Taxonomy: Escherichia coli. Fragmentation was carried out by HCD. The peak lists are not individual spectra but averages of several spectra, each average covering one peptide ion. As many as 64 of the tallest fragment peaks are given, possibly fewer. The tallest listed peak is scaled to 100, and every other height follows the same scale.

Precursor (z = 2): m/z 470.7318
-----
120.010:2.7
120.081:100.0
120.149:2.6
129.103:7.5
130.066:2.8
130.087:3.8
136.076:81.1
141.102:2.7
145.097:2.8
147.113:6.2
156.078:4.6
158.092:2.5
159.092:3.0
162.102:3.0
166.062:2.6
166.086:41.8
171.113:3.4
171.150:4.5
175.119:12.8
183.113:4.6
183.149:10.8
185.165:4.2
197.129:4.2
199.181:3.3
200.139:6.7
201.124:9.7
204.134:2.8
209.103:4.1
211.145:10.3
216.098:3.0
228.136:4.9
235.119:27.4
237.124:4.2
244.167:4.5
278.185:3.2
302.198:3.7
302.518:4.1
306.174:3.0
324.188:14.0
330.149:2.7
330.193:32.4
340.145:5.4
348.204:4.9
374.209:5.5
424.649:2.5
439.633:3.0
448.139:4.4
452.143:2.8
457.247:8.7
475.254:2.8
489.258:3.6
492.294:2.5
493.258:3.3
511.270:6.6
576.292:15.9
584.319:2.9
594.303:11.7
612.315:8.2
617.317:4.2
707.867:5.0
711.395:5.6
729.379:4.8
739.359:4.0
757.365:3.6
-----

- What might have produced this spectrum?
  HPIYTYF
Confidence: almost certain
Close rivals: none in contention

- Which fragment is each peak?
  120.081 Imm-F; 136.076 Imm-Y; 166.086 y1; 183.149 internal-PI-CO; 211.145 internal-PI; 235.119 b2; 330.193 b3-H2O; 348.204 b3; 374.209 internal-PIY; 475.254 internal-PIYT; 493.258 b4-H2O; 511.270 b4; 584.319 a5; 594.303 b5-H2O; 612.315 b5; 757.365 b6-H2O

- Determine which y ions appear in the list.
  y1.